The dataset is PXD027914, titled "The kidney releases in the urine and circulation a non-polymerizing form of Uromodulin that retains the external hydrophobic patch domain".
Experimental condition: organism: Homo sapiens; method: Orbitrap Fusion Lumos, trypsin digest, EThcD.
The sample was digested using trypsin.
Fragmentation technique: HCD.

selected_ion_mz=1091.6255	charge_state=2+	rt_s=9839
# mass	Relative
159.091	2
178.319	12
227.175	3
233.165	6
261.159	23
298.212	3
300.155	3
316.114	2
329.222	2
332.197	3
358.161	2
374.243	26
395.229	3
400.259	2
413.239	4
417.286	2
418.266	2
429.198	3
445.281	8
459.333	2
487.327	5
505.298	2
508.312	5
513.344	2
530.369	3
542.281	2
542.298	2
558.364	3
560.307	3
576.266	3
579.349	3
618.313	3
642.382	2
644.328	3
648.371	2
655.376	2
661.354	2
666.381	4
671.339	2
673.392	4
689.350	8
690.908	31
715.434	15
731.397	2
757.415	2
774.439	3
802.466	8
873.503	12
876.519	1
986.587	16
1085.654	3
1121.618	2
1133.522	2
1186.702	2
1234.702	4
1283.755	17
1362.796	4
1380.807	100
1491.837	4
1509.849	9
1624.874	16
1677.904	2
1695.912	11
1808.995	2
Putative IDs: {"LFLLADEPPTVIASPLSSALK": 0.99}
Mods: none; Chemical formula: C102H168N22O30; Monoisotopic mass: 2181.2297 Da; Bonds covered: 15 of 20; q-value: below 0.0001; Observed mass: 2181.236 Da; Order taken from the database: L1-F2, P15-L16, S18-K21
What each peak is: internal LL (227.175), a2 (233.165), b2 (261.159), internal LLA (298.212), internal LAD (300.155), internal ADE (316.114), b3 (374.243), internal PPTV (395.229), y4-H2O (400.259), internal LLAD (413.239), y4 (418.266), internal LADE (429.198), internal FLLA (445.281), a4 (459.333), b4 (487.327), y5 (505.298), internal PPTVI (508.312), a5 (530.369), b5 (558.364), internal PPTVIA (579.349), y13(2+) (642.382), b6-H2O (655.376), b6 (673.392), y14(2+) (690.908), y7 (715.434), y8 (802.466), y9 (873.503), y10 (986.587), y11 (1085.654), y12 (1186.702), y13 (1283.755), y14-H2O (1362.796), y14 (1380.807), y15-H2O (1491.837), y15 (1509.849), y16 (1624.874), y17-H2O (1677.904), y17 (1695.912), y18 (1808.995)